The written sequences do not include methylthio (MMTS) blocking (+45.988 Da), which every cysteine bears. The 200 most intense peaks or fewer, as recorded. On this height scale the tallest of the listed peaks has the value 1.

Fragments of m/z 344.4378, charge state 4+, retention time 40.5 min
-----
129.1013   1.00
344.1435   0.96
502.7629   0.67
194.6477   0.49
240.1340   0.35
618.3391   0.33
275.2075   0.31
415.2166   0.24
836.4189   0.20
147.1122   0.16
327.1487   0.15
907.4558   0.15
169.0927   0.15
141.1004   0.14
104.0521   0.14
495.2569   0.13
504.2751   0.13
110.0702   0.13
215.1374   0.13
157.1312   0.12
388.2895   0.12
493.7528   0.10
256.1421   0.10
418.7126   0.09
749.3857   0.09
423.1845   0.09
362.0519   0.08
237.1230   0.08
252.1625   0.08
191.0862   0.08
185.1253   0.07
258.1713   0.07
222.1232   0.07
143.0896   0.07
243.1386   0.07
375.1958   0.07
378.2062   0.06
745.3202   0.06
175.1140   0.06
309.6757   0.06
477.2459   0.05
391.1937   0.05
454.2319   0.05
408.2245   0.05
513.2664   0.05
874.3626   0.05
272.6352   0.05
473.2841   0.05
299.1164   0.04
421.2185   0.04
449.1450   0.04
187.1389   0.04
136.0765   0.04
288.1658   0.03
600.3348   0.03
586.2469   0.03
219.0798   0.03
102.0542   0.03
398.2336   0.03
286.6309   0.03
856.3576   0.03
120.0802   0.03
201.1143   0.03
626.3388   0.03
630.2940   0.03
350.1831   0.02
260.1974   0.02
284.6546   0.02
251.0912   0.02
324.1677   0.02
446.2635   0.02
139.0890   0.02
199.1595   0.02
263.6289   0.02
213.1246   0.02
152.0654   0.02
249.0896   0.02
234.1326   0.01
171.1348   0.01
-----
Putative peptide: LEKPASMDDIKK (almost certain)
Calculated monoisotopic mass: 1373.7225 Da | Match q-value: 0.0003 | Organism: Heligmosomoides polygyrus | Order not fixed by the main ion series: none
Ions assigned: 102.0542: immonium E; 104.0521: immonium M; 129.1013: y1-H2O; 147.1122: y1; 191.0862: internal SM-CO; 194.6477: y3++; 215.1374: a2; 219.0798: internal SM; 252.1625: y4++; 275.2075: y2; 309.6757: y5++; 344.1435: internal DDI; 375.1958: y6++; 378.2062: y10+++; 388.2895: y3; 418.7126: y7++; 421.2185: y11+++; 454.2319: y8++; 493.7528: y9-H2O++; 502.7629: y9++; 600.3348: y5-H2O; 618.3391: y5; 749.3857: y6; 836.4189: y7; 907.4558: y8

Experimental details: Organism(s): Heligmosomoides polygyrus bakeri. Sample conditions: material: excretory-secretory products; time: L4 stage (6 days post infection). The proteins were cleaved with trypsin. The peptides were measured on LTQ Orbitrap Elite.